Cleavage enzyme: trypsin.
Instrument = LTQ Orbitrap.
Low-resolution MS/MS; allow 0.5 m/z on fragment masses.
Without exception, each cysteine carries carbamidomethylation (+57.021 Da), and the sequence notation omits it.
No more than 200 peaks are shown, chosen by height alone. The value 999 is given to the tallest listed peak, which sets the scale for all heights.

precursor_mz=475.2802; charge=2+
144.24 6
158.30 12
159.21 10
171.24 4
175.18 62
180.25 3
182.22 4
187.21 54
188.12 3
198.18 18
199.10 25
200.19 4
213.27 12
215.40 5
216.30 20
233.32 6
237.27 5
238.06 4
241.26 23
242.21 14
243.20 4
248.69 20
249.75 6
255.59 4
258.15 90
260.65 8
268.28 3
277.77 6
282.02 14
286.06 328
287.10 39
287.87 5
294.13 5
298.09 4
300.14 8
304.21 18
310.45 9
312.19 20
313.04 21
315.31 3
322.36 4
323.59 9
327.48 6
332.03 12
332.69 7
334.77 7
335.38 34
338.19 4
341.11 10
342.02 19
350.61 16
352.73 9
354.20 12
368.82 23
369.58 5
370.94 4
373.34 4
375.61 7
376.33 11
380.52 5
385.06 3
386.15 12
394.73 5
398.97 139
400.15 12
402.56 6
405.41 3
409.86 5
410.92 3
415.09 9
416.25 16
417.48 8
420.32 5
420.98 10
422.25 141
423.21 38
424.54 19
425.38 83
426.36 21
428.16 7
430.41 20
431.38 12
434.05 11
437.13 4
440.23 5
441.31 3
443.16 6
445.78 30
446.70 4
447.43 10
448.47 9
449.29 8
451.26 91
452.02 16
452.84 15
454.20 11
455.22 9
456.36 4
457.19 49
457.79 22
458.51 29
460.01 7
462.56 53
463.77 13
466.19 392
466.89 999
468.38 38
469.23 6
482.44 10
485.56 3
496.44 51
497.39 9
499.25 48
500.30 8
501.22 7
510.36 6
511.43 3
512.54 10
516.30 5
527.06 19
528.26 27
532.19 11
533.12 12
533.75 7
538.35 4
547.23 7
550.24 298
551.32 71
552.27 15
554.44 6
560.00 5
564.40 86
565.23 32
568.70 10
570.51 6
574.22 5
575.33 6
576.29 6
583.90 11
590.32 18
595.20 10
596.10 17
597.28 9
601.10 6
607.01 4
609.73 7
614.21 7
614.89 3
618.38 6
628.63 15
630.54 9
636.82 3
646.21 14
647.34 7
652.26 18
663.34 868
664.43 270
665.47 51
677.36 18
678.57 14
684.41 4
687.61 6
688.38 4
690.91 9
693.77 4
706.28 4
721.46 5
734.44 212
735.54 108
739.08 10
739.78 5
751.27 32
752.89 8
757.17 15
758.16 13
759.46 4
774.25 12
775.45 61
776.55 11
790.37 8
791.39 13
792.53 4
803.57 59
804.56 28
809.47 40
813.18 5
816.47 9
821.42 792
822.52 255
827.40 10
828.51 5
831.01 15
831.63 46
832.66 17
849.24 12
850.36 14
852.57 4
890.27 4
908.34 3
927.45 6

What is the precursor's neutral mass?
In daltons, 948.546, from (m/z − 1.00728) × 2.

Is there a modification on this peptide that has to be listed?
The answer is no.

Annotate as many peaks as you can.
y1 +R at 175.18; y3 +FE at 451.26; y4 +L at 564.40; y6 +GL at 734.44; y7 +S at 821.42; b5 at 499.25; b7 +FE at 775.45; b2-NH3 at 199.10; precursor-H2O(2+) at 466.19; b5 iso1 at 500.30; y4 iso1 at 565.23; y6 iso1 at 735.54; b7 iso1 at 776.55; y7 iso1 at 822.52

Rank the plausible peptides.
KSGLLFER
Est. probability: 0.99
Alternative assignments: nothing close

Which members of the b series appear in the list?
b5 and b7.

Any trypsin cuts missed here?
The sequence shows 1: after K1.

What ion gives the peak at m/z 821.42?
The ion observed at m/z 821.42 is y7. It represents the last 7 residues (SGLLFER), charge 1+.